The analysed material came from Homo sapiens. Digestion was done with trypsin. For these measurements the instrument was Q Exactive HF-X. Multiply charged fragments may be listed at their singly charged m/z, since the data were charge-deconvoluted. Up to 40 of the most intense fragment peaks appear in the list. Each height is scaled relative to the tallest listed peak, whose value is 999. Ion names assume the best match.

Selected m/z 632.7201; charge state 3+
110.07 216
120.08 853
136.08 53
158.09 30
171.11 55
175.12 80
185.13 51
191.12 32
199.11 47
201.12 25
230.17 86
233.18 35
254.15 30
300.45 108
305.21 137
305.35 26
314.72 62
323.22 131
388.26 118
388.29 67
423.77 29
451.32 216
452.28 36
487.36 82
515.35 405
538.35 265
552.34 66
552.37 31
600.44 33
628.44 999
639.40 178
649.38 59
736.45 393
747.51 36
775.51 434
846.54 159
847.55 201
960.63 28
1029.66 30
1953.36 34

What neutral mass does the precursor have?
Applying (m/z − 1.00728) × 3 yields 1895.138 Da.

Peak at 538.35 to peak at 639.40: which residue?
The spacing comes out at 101.05. That corresponds to threonine (T), residue mass 101.05.

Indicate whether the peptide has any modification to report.
Modified: yes (a TMTpro tag on the N-terminus and a TMTpro tag on K12).

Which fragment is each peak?
120.08 = imm F, 171.11 = internal PT-CO, 185.13 = internal AL, 199.11 = internal PT, 201.12 = internal LS, 305.21 = whole tag, 451.32 = y1+, 487.36 = a2+, 515.35 = b2+, 538.35 = y2+, 600.44 = a3+, 628.44 = b3+, 639.40 = y3+, 736.45 = y4+, 747.51 = a4+, 775.51 = b4+, 846.54 = b5+

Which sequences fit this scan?
(+304.21)-PIIFALSNPTSK(+304.21)
Match confidence: 99%
Other contenders: n/a

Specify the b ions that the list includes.
b2, b3, b4 and b5.